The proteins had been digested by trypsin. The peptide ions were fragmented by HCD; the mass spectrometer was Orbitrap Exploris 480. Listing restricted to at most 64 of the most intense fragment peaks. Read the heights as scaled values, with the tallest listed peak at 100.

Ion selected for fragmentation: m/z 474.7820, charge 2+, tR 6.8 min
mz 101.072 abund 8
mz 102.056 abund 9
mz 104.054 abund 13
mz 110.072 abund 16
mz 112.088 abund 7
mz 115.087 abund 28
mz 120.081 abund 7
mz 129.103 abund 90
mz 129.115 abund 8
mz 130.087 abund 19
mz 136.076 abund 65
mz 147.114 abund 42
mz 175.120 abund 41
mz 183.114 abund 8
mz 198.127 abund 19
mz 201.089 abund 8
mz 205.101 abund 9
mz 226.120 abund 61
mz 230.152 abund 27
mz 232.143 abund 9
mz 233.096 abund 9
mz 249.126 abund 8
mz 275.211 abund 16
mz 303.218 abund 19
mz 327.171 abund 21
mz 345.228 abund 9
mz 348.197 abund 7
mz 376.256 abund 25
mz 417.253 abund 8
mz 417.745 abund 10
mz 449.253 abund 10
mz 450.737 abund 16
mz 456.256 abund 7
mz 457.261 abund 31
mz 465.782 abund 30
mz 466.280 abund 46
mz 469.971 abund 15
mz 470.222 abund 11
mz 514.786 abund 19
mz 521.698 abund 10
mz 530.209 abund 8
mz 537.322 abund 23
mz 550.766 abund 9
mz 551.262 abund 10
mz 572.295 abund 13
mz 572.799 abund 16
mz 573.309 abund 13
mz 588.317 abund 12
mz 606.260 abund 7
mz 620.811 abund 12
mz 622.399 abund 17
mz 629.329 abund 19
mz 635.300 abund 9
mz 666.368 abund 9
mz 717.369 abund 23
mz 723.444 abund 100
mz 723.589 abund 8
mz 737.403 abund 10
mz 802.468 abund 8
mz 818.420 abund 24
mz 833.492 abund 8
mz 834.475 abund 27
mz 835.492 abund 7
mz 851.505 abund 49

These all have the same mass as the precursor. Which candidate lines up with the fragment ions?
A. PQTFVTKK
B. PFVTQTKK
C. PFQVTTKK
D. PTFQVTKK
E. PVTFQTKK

PQTFVTKK, option A. b and y ions that find a matching peak: 9 for A, 5 for B, 5 for C, 5 for D and 5 for E.

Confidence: firm
Identified fragments: y6+ = 723.444 | y1-H2O+ = 129.103 | b2+ = 226.120 | y7+ = 851.505 | y1+ = 147.114 | p-H2O++ = 465.782 | y7-NH3+ = 834.475 | y3+ = 376.256 | b3+ = 327.171 | a2+ = 198.127 | y1-NH3+ = 130.087 | y5+ = 622.399 | y2+ = 275.211 | b5+ = 573.309 | y7-NH3++ = 417.745 | y7-H2O+ = 833.492 | y7-H2O++ = 417.253 | immonium Q = 101.072 | TFV internal = 348.197 | immonium F = 120.081